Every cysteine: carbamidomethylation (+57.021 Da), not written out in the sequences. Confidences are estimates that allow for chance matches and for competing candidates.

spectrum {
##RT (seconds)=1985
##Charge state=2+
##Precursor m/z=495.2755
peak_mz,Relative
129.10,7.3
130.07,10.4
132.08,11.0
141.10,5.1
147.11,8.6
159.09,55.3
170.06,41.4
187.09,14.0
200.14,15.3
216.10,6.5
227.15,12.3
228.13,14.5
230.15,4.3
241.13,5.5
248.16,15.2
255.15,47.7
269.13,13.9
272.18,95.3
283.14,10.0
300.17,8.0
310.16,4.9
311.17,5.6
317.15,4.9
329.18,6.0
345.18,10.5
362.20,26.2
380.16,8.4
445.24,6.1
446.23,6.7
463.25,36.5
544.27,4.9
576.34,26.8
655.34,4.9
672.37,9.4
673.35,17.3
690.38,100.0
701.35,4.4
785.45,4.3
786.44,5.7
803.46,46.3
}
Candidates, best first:
1) WINLTNTK (prob. 99%)
PTMs: none | Monoisotopic mass: 988.5342 Da | Precursor error: +2.3 ppm | Explained intensity: 71% | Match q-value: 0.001 | Protein: T9SS type A sorting domain-containing protein (Fjoh_3108, A5FF99) | Protein positions: 59-66 | Protein's organism: Flavobacterium johnsoniae | Observed mass: 988.536 Da | Cleavage: one end was not made by the enzyme
Interpreted peaks:
y1-H2O	129.10
y1	147.11
imm W	159.09
TN internal	216.10
IN internal	228.13
y2-H2O	230.15
y2	248.16
a2	272.18
b2	300.17
NLT-H2O internal	311.17
TNT internal	317.15
NLT internal	329.18
y3-NH3	345.18
y3	362.20
y4-H2O	445.24
y4-NH3	446.23
y4	463.25
y5	576.34
y6-H2O	672.37
y6-NH3	673.35
y6	690.38
y7-H2O	785.45
y7-NH3	786.44
y7	803.46

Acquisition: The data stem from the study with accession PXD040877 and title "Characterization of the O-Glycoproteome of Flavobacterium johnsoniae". The sample originates from Flavobacterium johnsoniae UW101. Experimental condition: strain: UW101; extract: SDS-PAGE gel bands, trypsin digest. The enzyme used for digestion was trypsin. The measurements were made on Orbitrap Fusion Lumos.